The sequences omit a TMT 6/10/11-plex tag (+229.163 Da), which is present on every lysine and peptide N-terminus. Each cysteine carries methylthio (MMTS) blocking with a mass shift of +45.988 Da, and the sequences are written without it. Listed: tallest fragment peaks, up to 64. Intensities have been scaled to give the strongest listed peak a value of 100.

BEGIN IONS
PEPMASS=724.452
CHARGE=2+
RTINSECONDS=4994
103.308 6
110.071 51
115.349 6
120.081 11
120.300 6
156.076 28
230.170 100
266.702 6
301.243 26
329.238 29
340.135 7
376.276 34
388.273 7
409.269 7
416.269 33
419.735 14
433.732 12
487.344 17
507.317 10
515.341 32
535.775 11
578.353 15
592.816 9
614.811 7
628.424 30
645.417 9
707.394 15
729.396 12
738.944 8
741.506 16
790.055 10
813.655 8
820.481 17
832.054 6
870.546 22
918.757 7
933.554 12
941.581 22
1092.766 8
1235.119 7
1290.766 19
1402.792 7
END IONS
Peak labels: 376.276: y1 +K; 507.317: y2 +M; 578.353: y3 +A; 707.394: y4 +E; 820.481: y5 +L; 933.554: y6 +L; 329.238: b1 +V; 416.269: b2 +S; 515.341: b3 +V; 628.424: b4 +L; 741.506: b5 +L; 870.546: b6 +E; 941.581: b7 +A; 301.243: a1; 388.273: a2; 487.344: a3; 230.170: tag ion
Proposed sequence: VSVLLEAMK, probability 0.99
Modified residues: only the fixed ones
Matched intensity: 61%
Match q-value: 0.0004
Source protein: Coiled-coil domain-containing protein 141 (CCDC141, G1TCQ3)
Protein positions: 977-985
Organism: Oryctolagus cuniculus

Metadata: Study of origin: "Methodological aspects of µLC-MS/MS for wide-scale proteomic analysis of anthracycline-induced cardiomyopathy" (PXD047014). The sample originates from Oryctolagus cuniculus. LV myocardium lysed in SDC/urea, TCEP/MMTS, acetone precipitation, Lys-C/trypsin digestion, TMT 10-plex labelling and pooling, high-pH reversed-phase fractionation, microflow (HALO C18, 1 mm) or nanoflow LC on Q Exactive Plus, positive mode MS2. Experimental condition: strain: New Zealand White; material: left ventricular myocardium; tmt channels: daunorubicin-treated and saline control, 3 animals each. The digestion used trypsin. Note that fragmentation was by HCD.